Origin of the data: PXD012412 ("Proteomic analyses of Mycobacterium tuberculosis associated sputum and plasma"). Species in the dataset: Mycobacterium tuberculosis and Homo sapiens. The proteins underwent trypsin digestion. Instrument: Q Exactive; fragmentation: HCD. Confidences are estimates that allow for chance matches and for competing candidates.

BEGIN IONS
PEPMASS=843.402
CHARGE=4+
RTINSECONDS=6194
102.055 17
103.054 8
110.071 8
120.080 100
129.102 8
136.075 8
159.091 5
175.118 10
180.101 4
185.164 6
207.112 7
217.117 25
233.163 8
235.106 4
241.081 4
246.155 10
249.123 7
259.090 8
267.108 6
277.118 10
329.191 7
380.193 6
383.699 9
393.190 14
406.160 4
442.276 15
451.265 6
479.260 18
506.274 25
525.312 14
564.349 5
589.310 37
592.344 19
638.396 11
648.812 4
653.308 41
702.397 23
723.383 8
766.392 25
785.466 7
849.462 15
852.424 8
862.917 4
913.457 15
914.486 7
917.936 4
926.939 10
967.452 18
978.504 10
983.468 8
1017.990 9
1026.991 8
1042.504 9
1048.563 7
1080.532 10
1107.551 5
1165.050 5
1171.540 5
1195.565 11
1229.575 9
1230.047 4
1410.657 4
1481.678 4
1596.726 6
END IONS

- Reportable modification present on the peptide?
  Yes. Mods: oxidation on M24 and oxidation on M26.

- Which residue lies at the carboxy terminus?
  R (arginine).

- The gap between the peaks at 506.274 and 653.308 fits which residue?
  A residue mass of 147.035, that of methionine (M) with oxidation, matches the observed gap of 147.034.

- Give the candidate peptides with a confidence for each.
  VIEHIMEDLDTNADKQLSFEEFIM(ox)LM(ox)AR (confidence 99%)

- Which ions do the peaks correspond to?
  102.06 immonium E; 110.07 immonium H; 120.08 immonium F; 175.12 y1; 185.16 a2; 207.11 internal SF-CO; 235.11 internal SF; 241.08 internal EE-H2O; 246.16 y2; 249.12 internal FE-CO; 259.09 internal EE; 267.11 internal EH; 277.12 internal FE; 329.19 y3-CH4SO; 380.19 internal IEH; 383.70 y6++; 393.19 y3; 406.16 internal FEE; 442.28 y4-CH4SO; 451.27 a4; 479.26 b4; 506.27 y4; 564.35 a5; 589.31 y5-CH4SO; 592.34 b5; 648.81 b11++; 653.31 y5; 702.40 y6-CH4SO; 723.38 b6; 766.39 y6; 849.46 y7-CH4SO; 852.42 b7; 862.92 b15++; 913.46 y7; 917.94 b16-H2O++; 926.94 b16++; 967.45 b8; 978.50 y8-CH4SO; 1017.99 b18-H2O++; 1026.99 b18++; 1042.50 y8; 1080.53 b9; 1107.55 y9-CH4SO; 1165.05 b20++; 1171.54 y9; 1195.57 b10; 1229.58 b21++; 1410.66 b12; 1481.68 b13; 1596.73 b14

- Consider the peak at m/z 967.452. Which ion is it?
  The peak at m/z 967.452 belongs to b8, i.e. the first 8 residues (VIEHIMED), charge 1+.

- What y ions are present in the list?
  y1, y2, y3, y4, y5, y6, y7, y8 and y9.

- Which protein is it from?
  Protein S100-A9 (S100A9, P06702, Homo sapiens), residues 58 to 85.